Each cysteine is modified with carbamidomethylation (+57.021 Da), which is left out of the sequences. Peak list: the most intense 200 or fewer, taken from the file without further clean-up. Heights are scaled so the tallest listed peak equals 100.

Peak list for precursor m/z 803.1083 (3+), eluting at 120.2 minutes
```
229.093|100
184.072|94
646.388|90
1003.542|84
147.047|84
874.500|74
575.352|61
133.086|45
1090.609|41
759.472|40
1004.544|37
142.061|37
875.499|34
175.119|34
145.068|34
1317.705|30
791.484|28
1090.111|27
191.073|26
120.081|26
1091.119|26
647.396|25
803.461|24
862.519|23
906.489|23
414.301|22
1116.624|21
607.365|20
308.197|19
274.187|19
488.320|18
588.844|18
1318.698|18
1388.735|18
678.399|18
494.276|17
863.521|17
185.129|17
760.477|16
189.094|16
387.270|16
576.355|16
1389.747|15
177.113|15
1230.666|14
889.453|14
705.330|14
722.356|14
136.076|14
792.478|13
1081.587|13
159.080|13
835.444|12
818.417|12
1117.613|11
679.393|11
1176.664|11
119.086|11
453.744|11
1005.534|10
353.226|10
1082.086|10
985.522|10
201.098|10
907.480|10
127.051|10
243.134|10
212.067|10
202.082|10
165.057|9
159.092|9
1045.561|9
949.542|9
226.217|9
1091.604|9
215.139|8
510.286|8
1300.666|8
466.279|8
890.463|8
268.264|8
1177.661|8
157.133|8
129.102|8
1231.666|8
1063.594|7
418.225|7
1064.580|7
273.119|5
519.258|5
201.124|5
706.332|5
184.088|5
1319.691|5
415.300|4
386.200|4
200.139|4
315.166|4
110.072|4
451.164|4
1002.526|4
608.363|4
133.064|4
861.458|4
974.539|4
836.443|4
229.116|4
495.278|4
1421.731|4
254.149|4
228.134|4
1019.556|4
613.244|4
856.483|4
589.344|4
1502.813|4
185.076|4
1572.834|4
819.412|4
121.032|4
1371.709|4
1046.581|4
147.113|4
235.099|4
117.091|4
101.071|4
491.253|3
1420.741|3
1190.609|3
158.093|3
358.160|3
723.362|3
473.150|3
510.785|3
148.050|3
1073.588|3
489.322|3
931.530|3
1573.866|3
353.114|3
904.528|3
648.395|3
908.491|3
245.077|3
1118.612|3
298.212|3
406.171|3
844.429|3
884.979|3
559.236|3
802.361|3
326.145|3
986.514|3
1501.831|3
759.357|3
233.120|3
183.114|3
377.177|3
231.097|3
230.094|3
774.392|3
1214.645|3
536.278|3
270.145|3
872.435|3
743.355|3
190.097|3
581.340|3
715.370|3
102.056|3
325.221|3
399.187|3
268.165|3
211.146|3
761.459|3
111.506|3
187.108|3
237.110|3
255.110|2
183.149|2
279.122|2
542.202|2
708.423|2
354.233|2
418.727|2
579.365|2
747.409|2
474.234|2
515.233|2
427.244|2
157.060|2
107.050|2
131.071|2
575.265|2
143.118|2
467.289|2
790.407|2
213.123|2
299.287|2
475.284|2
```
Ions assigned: nothing assigned
Best match: no reliable match
Neutral mass: 2406.303 Da

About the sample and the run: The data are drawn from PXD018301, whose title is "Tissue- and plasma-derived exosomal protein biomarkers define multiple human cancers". Species listed for the study: Homo sapiens and Mus musculus. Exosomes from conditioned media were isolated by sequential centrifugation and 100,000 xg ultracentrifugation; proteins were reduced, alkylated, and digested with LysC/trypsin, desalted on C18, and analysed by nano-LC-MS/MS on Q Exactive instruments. The peptides come from proteins digested with trypsin. Dissociation method: HCD.